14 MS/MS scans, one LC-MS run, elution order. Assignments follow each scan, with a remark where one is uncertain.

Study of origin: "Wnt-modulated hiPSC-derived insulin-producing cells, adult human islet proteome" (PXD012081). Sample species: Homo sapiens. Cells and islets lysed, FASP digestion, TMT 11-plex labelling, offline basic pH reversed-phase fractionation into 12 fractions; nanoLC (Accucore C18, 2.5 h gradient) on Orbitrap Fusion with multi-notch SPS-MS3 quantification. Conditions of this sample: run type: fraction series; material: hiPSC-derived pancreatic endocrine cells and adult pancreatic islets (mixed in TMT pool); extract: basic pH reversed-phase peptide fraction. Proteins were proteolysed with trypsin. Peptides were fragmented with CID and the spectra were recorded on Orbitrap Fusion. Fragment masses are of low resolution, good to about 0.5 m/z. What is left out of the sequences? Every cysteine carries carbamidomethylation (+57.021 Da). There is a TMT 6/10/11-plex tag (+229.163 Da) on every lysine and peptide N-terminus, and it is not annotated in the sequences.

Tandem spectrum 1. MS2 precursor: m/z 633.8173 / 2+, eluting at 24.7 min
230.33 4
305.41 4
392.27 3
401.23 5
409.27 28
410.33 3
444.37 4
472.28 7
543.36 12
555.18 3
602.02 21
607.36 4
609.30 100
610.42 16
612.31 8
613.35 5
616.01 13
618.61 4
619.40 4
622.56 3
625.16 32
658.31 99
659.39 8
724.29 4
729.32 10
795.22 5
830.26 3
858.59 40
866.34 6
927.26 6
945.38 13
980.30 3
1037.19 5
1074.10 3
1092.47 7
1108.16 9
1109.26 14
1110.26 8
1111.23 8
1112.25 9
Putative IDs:
1) GNAADAESFR (firm, 99%)
Theoretical neutral mass: 1265.6203 Da
Cleavages seen: 9 of 9
Taxon: Homo sapiens
Ion assignments: y3 (409.27), y5 (609.30), y6 (724.29), y7 (795.22), y8 (866.34), y9 (980.30), b2 (401.23), b3 (472.28), b4 (543.36), b5 (658.31), b6 (729.32), b7 (858.59), b8 (945.38), b9 (1092.47), y3-NH3 (392.27), a3 (444.37), parent-H2O++ (625.16), y3 iso1 (410.33), y5 iso1 (610.42), b5 iso1 (659.39)

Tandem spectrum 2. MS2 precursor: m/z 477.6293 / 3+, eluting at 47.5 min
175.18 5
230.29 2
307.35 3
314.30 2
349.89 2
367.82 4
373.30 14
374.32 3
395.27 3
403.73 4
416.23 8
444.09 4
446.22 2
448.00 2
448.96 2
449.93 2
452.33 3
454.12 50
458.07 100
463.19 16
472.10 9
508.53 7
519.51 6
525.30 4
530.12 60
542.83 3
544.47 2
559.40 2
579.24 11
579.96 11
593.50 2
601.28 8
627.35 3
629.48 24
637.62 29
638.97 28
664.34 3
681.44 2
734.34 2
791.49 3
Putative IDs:
1) NKELDVVR (firm, 98%)
Theoretical neutral mass: 1429.8659 Da
Cleavages seen: 4 of 7
Taxon: Homo sapiens
Ion assignments: y1 (175.18), y3 (373.30), y5 (601.28), b5++ (530.12), b6++ (579.24), b4-H2O++ (463.19), y3 iso1 (374.32)

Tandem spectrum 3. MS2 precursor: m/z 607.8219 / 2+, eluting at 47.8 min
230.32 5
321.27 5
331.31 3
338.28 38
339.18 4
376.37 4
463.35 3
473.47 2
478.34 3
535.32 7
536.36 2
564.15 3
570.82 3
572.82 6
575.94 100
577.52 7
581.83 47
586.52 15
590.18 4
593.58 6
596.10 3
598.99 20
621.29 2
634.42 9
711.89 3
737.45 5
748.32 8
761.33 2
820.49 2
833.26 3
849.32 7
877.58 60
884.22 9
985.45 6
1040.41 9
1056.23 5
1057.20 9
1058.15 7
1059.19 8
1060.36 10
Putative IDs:
1) TFGVNEYR (firm, 99%)
Theoretical neutral mass: 1213.6294 Da
Cleavages seen: 7 of 7
Taxon: Homo sapiens
Ion assignments: y2 (338.28), y6 (737.45), y7 (884.22), b1 (331.31), b2 (478.34), b3 (535.32), b4 (634.42), b5 (748.32), b6 (877.58), b7 (1040.41), y2-NH3 (321.27), parent-H2O++ (598.99), b3 iso1 (536.36)

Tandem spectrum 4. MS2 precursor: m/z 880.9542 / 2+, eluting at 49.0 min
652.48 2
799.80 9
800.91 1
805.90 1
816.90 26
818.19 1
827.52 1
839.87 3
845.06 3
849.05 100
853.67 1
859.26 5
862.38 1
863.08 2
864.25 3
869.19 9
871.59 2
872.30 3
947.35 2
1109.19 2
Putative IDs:
1) M(+15.99)AQELYM(+15.99)EQK (tentative, 60%)
2) none of these (tentative, 40%)
Ion assignments: nothing assigned

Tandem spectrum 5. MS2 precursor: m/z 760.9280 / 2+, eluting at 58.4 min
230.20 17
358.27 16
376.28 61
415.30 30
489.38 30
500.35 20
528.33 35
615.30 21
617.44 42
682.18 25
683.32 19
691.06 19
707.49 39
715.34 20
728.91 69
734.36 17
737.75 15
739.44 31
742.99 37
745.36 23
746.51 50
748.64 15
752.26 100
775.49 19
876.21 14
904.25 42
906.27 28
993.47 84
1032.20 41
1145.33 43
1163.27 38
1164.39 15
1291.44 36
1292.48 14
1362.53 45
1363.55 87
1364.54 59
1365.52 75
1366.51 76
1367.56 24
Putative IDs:
1) GAGLSCEQLK (firm, 99%)
Theoretical neutral mass: 1519.8434 Da
Cleavages seen: 8 of 9
Taxon: Homo sapiens
Ion assignments: y1 (376.28), y2 (489.38), y3 (617.44), y4 (746.51), y5 (906.27), y6 (993.47), y8 (1163.27), b2 (358.27), b3 (415.30), b4 (528.33), b5 (615.30), b6 (775.49), b7 (904.25), b9 (1145.33), a4 (500.35), parent-H2O++ (752.26), y8 iso1 (1164.39)

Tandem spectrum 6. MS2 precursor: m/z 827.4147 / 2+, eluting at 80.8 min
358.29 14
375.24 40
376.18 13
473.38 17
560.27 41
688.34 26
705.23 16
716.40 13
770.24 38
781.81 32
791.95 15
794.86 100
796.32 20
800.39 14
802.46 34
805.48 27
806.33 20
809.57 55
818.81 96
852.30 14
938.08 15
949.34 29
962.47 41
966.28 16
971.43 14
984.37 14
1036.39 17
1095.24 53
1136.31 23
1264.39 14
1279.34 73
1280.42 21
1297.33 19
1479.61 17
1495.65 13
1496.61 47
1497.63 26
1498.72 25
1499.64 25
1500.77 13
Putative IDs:
1) CQGLNFSGADLSR (firm, 99%)
Theoretical neutral mass: 1652.8143 Da
Cleavages seen: 8 of 12
Taxon: Homo sapiens
Ion assignments: y3 (375.24), y7 (705.23), y8 (852.30), y9 (966.28), y11 (1136.31), y12 (1264.39), b4 (688.34), b5 (802.46), b6 (949.34), b7 (1036.39), b10 (1279.34), b12 (1479.61), parent-H2O++ (818.81), y3 iso1 (376.18), b10 iso1 (1280.42)

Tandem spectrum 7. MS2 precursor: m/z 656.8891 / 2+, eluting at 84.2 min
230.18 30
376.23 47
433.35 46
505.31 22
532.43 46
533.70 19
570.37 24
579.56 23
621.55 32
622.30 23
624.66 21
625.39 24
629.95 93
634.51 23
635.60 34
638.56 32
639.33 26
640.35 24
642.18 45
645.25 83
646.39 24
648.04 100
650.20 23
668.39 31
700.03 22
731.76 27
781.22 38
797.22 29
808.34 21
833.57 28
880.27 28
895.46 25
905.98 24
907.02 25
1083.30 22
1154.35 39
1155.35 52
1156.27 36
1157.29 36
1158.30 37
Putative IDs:
1) GMSYIVGK (firm, 99%)
Theoretical neutral mass: 1311.7626 Da
Cleavages seen: 6 of 7
Taxon: Homo sapiens
Ion assignments: y1 (376.23), y2 (433.35), y3 (532.43), y4 (645.25), y5 (808.34), y6 (895.46), b3 (505.31), b4 (668.39), b5 (781.22), b6 (880.27), b4-H2O (650.20), parent-H2O++ (648.04), y4 iso1 (646.39)

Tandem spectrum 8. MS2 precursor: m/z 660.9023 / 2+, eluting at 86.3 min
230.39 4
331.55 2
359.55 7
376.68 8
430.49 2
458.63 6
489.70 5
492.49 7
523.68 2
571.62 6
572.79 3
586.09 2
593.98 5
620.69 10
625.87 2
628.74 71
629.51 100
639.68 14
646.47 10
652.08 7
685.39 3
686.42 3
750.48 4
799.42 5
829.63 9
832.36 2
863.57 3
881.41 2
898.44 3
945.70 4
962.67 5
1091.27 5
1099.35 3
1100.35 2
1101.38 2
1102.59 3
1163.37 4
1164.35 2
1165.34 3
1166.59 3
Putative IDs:
1) EVLNM(+15.99)LK (good, 90%)
Theoretical neutral mass: 1319.7889 Da
Cleavages seen: 5 of 6
Taxon: Homo sapiens
Ion assignments: y1 (376.68), y2 (489.70), y4 (750.48), y5 (863.57), y6 (962.67), b2 (458.63), b3 (571.62), a1 (331.55), a2 (430.49), parent-H2O++ (652.08), b3 iso1 (572.79)

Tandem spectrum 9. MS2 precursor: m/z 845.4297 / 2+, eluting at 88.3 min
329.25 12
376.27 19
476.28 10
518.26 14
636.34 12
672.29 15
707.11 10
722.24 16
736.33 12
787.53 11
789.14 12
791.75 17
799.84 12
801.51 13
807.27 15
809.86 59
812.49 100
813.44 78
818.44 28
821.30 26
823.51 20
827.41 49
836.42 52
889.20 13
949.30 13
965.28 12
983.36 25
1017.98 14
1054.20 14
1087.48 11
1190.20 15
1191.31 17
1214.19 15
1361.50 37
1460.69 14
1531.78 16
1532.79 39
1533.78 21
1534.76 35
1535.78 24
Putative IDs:
1) VFCASCCSLK (firm, 99%)
Theoretical neutral mass: 1688.8454 Da
Cleavages seen: 6 of 9
Taxon: Homo sapiens
Ion assignments: y1 (376.27), y4 (736.33), y6 (983.36), y7 (1054.20), y9 (1361.50), b1 (329.25), b2 (476.28), b3 (636.34), b4 (707.11), y6-H2O (965.28), y9-H2O++ (672.29), parent-H2O++ (836.42)

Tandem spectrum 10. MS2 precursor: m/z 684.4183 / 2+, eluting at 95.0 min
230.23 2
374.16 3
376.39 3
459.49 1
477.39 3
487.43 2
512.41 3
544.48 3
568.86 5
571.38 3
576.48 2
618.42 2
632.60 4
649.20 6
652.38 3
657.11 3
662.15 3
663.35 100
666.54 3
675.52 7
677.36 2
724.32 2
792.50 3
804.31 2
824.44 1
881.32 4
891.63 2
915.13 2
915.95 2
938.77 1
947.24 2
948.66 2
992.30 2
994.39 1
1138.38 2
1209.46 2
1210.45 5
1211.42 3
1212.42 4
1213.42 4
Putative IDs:
1) GSLGFTVTK (good, 90%)
Theoretical neutral mass: 1366.8226 Da
Cleavages seen: 7 of 8
Taxon: Homo sapiens
Ion assignments: y1 (376.39), y2 (477.39), y3 (576.48), y4 (677.36), b2 (374.16), b3 (487.43), b4 (544.48), b6 (792.50), b7 (891.63), parent-H2O++ (675.52)

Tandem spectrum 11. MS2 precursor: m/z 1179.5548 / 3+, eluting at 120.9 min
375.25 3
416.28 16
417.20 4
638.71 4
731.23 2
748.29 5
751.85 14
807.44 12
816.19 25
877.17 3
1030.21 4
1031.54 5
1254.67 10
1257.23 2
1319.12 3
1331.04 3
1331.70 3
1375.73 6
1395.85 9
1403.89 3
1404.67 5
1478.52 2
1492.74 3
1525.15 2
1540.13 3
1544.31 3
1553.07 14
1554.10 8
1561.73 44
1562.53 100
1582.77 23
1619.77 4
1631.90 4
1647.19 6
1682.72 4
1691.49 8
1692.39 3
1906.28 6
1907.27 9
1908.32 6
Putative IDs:
1) ADPAFGLESSGIAGTTSDEPERIEESGNDEAR (good, 90%)
Theoretical neutral mass: 3535.6389 Da
Cleavages seen: 8 of 31
Taxon: Homo sapiens
Ion assignments: y3 (375.25), y7 (748.29), y12 (1404.67), y14++ (816.19), y23+++ (807.44), y27++ (1403.89), b2 (416.28), b24++ (1331.04), y30-NH3++ (1553.07), b23-H2O++ (1257.23), b2 iso1 (417.20)

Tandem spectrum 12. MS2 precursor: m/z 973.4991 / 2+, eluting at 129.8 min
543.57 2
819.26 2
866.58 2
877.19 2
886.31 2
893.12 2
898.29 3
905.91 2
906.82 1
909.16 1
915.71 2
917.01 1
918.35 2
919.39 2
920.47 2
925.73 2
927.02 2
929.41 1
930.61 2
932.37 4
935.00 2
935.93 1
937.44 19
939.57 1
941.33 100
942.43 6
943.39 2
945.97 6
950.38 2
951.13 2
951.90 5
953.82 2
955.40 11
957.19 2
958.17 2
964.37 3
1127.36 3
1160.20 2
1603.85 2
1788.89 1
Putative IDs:
1) IAEM(+15.99)EYSGANSIFLR (good, 90%)
Theoretical neutral mass: 1944.9818 Da
Cleavages seen: 1 of 14
Taxon: Homo sapiens
Ion assignments: y10 (1127.36)

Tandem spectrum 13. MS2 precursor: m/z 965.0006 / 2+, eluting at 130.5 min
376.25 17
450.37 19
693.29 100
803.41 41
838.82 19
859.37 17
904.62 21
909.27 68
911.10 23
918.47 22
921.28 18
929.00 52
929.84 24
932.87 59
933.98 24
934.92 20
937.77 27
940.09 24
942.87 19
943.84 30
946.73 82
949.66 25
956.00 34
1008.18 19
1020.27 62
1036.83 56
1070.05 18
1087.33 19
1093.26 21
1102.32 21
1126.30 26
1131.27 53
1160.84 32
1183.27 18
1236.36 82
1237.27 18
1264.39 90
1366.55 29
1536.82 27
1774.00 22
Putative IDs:
1) YGLSGSDVLDNVAYAR (good, 90%)
Theoretical neutral mass: 1927.9842 Da
Cleavages seen: 6 of 15
Taxon: Homo sapiens
Ion assignments: y6 (693.29), y8 (921.28), y9 (1020.27), y13 (1366.55), y15 (1536.82), b2 (450.37), b7 (909.27), b8 (1008.18), b10 (1236.36), parent-H2O++ (956.00), b10 iso1 (1237.27)

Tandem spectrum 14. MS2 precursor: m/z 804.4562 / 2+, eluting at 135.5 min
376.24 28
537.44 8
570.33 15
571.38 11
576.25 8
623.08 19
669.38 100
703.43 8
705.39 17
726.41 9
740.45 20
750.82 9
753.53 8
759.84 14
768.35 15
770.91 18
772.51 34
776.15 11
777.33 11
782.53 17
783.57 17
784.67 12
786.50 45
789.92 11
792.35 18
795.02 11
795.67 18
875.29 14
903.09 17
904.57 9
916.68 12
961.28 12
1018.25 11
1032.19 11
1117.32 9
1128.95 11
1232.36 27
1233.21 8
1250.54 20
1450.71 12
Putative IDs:
1) QAFEGLLEDK (firm, 99%)
Theoretical neutral mass: 1606.8972 Da
Cleavages seen: 6 of 9
Taxon: Homo sapiens
Ion assignments: y1 (376.24), y7 (1032.19), y9 (1250.54), b3 (576.25), b4 (705.39), b6 (875.29), b8 (1117.32), b9 (1232.36), b9 iso1 (1233.21)